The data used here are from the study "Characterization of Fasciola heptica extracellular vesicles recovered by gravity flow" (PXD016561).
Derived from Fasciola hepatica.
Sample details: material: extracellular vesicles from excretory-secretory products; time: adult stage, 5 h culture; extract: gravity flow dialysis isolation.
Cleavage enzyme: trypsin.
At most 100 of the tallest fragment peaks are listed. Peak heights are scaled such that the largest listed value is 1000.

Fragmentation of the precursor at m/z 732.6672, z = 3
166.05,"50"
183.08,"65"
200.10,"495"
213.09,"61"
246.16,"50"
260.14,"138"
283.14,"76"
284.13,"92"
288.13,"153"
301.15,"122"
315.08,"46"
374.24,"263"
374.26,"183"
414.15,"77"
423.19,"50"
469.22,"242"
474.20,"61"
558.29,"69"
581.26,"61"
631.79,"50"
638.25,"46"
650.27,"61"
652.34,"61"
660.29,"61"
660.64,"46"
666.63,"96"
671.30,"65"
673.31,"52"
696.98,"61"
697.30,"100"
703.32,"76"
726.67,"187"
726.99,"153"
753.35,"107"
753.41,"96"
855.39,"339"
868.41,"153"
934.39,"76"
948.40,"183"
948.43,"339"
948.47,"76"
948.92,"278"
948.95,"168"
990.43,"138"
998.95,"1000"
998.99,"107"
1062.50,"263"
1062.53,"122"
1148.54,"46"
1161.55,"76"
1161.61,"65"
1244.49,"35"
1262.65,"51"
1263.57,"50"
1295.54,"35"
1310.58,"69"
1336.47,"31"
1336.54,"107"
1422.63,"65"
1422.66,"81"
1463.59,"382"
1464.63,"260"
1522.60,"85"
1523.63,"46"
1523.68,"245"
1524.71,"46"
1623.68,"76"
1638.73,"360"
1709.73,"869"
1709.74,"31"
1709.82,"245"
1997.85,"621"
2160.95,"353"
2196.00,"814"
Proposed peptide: AQTWADTC[Carbamidomethyl]TVGHDTYDARK
Estimated confidence: almost certain
PTMs: carbamidomethylation on C8
Formula: C92H138N28O33S
Error: +4.4 ppm
Bonds covered: 11 of 18
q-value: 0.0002
From protein: Glioma pathogenesis protein 1 (D915_007121, A0A4E0RYW8)
Protein positions: 107-125
Observed mass: 2194.980 Da
Fragment ions:
998.95 → y17²⁺
200.10 → b2
1638.73 → y14
855.39 → y15²⁺
948.43 → y16²⁺
374.24 → y3
1062.50 → y9
1523.68 → y13
469.22 → b4-H2O
726.67 → prec-H2O³⁺
288.13 → TW internal
726.99 → prec-NH3³⁺
868.41 → y7
260.14 → TW-CO internal
990.43 → y17-NH3²⁺
301.15 → b3
753.35 → y13-H2O²⁺
284.13 → b3-NH3
283.14 → b3-H2O
703.32 → y12-NH3²⁺
1161.55 → y10
1310.58 → b12-H2O
1422.63 → y12
183.08 → b2-NH3
474.20 → TWAD internal
652.34 → y5
1709.74 → y15